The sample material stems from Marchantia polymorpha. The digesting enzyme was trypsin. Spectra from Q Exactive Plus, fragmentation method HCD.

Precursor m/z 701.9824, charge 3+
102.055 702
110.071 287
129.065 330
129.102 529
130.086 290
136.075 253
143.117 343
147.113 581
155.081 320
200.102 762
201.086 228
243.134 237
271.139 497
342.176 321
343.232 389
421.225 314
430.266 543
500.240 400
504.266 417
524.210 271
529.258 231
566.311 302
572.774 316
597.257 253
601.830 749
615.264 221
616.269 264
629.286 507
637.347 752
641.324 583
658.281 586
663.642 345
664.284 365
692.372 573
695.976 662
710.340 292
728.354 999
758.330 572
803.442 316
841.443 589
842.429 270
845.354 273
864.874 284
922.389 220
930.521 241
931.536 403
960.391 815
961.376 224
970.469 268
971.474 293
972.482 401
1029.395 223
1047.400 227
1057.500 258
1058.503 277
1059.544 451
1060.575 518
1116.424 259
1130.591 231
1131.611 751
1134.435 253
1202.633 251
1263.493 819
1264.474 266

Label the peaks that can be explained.
728.354,y(6)
1263.493,b(11)
960.391,b(8)
102.055,imm E
695.976,prec-H2O+++
841.443,y(7)
641.324,y(5)
758.330,b(6)
629.286,b(5)
504.266,y(4)
500.240,b(4)
572.774,y(10)++
421.225,y(7)++
971.474,y(8) M+1
710.340,y(6)-H2O
110.071,imm H
864.874,b(15)++
1058.503,y(9) M+1
845.354,b(7)
524.210,b(9)++
970.469,y(8)
1116.424,b(10)-H2O
1057.500,y(9)
1134.435,b(10)
243.134,y(2)-H2O
529.258,y(9)++
1047.400,b(9)
1029.395,b(9)-H2O
922.389,b(16)++

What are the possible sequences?
DREVEESDSSEISHKDEL
ID confidence: 0.99
Other possibilities: none in contention